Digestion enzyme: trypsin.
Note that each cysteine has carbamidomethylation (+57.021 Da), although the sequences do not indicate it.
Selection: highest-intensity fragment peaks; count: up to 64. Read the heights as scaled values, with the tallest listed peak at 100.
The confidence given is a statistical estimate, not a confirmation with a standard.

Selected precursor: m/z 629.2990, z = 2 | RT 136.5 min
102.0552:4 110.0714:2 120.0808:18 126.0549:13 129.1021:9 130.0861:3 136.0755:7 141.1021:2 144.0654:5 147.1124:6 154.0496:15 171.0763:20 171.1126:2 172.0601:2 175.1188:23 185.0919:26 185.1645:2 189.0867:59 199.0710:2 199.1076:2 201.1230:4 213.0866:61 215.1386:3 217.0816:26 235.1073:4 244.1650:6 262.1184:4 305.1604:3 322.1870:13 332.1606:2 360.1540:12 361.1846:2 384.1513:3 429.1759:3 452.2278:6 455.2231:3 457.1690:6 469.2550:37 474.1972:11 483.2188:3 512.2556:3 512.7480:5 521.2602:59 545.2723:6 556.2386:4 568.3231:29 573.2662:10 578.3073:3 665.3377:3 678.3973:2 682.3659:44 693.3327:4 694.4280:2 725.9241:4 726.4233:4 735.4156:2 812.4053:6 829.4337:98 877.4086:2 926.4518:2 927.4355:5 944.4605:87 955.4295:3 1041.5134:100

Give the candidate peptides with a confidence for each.
SEPDFNVFFR
Probability correct: 0.99

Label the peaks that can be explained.
102.0552 imm E | 120.0808 imm F | 175.1188 y1 | 185.0919 int PD-CO | 189.0867 a2 | 199.0710 b2-H2O | 213.0866 int PD | 217.0816 b2 | 262.1184 int FN | 305.1604 y2-NH3 | 322.1870 y2 | 360.1540 int PDF | 361.1846 int FNV | 452.2278 y3-NH3 | 469.2550 y3 | 474.1972 int PDFN | 512.2556 y8-H2O++ | 512.7480 y8-NH3++ | 521.2602 y8++ | 568.3231 y4 | 573.2662 int PDFNV | 665.3377 y5-NH3 | 682.3659 y5 | 812.4053 y6-NH3 | 829.4337 y6 | 926.4518 y7-H2O | 927.4355 y7-NH3 | 944.4605 y7 | 1041.5134 y8

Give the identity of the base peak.
The identity of the m/z 1041.5134 peak is y8: the last 8 residues (PDFNVFFR), charge 1+.

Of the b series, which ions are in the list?
b2.

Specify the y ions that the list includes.
y1, y2, y3, y4, y5, y6, y7 and y8.